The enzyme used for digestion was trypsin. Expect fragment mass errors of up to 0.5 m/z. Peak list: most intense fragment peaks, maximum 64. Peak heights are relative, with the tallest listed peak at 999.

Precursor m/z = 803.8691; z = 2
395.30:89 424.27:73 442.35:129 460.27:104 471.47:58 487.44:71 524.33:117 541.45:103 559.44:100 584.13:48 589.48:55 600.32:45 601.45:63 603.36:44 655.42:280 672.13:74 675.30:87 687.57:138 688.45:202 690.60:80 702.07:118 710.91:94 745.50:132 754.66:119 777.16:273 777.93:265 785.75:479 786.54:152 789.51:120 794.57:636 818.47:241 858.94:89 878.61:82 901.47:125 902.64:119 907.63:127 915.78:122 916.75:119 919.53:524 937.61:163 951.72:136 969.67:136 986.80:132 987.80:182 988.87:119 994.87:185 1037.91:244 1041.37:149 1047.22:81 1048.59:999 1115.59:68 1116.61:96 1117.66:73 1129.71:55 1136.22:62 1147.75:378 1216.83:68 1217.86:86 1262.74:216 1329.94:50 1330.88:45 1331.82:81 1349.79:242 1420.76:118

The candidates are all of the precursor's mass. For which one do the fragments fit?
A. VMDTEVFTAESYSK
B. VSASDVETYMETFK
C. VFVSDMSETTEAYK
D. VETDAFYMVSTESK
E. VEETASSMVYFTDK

B - VSASDVETYMETFK.

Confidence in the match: 0.99
Peaks accounted for:
y3: 395.30
b5-H2O: 442.35
b5: 460.27
y4: 524.33
b6-H2O: 541.45
b6: 559.44
y5: 655.42
b7: 688.45
y12²⁺: 710.91
y13²⁺: 754.66
b8: 789.51
p-H2O²⁺: 794.57
y6: 818.47
y7: 919.53
y8: 1048.59
y9-H2O: 1129.71
y9: 1147.75
y10: 1262.74
y11: 1349.79
y12: 1420.76